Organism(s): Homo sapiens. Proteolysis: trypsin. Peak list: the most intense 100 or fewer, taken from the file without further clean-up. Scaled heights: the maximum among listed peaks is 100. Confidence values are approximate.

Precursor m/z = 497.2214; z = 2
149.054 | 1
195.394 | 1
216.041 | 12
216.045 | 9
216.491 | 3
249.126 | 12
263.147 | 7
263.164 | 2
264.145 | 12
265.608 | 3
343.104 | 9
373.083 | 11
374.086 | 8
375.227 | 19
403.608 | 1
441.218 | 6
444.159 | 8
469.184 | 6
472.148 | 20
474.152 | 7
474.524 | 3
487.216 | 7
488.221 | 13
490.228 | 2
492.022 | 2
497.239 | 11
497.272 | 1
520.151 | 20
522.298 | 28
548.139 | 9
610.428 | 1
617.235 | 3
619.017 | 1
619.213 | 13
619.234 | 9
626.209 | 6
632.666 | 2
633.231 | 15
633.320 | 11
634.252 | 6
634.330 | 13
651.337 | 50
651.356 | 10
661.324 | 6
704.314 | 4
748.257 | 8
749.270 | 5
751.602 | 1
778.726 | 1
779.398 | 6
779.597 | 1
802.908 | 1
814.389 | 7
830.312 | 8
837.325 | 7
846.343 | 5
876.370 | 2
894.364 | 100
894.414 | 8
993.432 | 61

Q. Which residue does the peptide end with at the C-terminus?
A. Lysine, symbol K.

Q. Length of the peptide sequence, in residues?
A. Number of residues: 7.

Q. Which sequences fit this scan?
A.
* VY(+79.97)EFLDK [firm, 98%]

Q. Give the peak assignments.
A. 216.04 = imm. Y(ph), 343.10 = b2, 375.23 = y3, 444.16 = a3, 472.15 = b3, 488.22 = parent-H2O^2+, 520.15 = internal Y(+79.97)EF, 522.30 = y4, 619.21 = b4, 633.23 = internal Y(+79.97)EFL, 633.32 = y5-H2O, 651.34 = y5, 876.37 = y6-H2O, 894.36 = y6, 993.43 = parent

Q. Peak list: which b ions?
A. b2, b3 and b4.

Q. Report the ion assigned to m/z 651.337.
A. The ion observed at m/z 651.337 is y5. It represents the last 5 residues (EFLDK), charge 1+.

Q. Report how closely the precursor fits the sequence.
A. The calculated m/z comes out at 497.2201, for an error of +2.6 ppm.

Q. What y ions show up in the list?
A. y3, y4, y5 and y6.